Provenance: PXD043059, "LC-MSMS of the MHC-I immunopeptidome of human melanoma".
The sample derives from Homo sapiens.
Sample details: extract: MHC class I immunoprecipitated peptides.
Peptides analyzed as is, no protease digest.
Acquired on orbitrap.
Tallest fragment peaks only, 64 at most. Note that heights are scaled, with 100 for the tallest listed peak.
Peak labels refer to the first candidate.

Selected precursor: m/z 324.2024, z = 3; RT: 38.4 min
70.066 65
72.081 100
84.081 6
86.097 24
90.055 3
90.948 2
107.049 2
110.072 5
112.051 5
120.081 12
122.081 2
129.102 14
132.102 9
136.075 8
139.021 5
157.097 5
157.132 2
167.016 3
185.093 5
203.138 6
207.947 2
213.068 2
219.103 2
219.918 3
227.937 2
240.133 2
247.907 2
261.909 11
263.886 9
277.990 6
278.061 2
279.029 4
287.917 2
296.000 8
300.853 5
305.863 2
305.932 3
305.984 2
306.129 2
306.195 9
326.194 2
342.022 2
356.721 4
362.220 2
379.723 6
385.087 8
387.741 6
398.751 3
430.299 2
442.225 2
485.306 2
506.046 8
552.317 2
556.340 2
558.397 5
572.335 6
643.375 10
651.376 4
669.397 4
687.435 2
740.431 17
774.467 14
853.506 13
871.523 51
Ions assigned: y1 +I at 132.102 | y2 +A at 203.138 | y4 +KV at 430.299 | y5 +K at 558.397 | y6 +E at 687.435 | y7 +S at 774.467 | y7++ at 387.741 | y8 +P at 871.523 | b6 at 669.397 | y8-H2O at 853.506 | b6-H2O at 651.376 | b6-H2O++ at 326.194 | internal PS-CO at 157.097 | internal PS at 185.093 | internal EKKV at 485.306 | imm. P at 70.066 | imm. V at 72.081 | imm. K-NH3 at 84.081 | imm. L/I at 86.097
Assignment: VPSEKKVAI
Conf.: very high, 99%
Modified residues: none | Calculated monoisotopic mass: 969.5859 Da | Precursor mass error: -0.5 ppm | Intensity explained: 61% | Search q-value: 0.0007 | Neutral mass: 969.585 Da